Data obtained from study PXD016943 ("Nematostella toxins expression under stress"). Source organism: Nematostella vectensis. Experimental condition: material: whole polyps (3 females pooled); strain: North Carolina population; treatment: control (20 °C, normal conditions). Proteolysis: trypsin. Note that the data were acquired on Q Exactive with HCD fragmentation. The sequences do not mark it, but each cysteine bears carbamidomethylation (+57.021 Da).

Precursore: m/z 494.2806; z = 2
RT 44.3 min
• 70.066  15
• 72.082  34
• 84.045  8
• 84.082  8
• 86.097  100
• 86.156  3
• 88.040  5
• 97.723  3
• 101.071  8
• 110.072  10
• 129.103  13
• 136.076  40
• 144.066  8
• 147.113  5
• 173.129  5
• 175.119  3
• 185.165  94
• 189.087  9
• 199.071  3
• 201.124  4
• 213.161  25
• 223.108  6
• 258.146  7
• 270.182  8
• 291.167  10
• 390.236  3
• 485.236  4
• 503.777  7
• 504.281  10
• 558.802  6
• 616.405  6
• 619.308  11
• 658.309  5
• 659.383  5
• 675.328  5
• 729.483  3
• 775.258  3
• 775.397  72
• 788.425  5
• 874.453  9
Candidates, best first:
1) LVGVDNVGSK (0.99)
Explained intensity: 68%; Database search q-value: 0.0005; Protein's organism: Nematostella vectensis; Peptide ends: one end was not made by the enzyme; Residues whose order the peaks leave open: L1-V2, G8-S9
Annotation:
• 70.066  15 [unknown]
• 72.082  34 [immonium V]
• 84.045  8 [unknown]
• 84.082  8 [immonium K-NH3]
• 86.097  100 [immonium L/I]
• 86.156  3 [unknown]
• 88.040  5 [immonium D]
• 97.723  3 [unknown]
• 101.071  8 [unknown]
• 110.072  10 [unknown]
• 129.103  13 [y1-H2O]
• 136.076  40 [unknown]
• 144.066  8 [unknown]
• 147.113  5 [y1]
• 173.129  5 [unknown]
• 175.119  3 [unknown]
• 185.165  94 [a2]
• 189.087  9 [unknown]
• 199.071  3 [unknown]
• 201.124  4 [unknown]
• 213.161  25 [b2]
• 223.108  6 [unknown]
• 258.146  7 [unknown]
• 270.182  8 [b3]
• 291.167  10 [y3]
• 390.236  3 [y4]
• 485.236  4 [unknown]
• 503.777  7 [unknown]
• 504.281  10 [y5]
• 558.802  6 [unknown]
• 616.405  6 [unknown]
• 619.308  11 [y6]
• 658.309  5 [unknown]
• 659.383  5 [unknown]
• 675.328  5 [unknown]
• 729.483  3 [unknown]
• 775.258  3 [unknown]
• 775.397  72 [y8]
• 788.425  5 [unknown]
• 874.453  9 [unknown]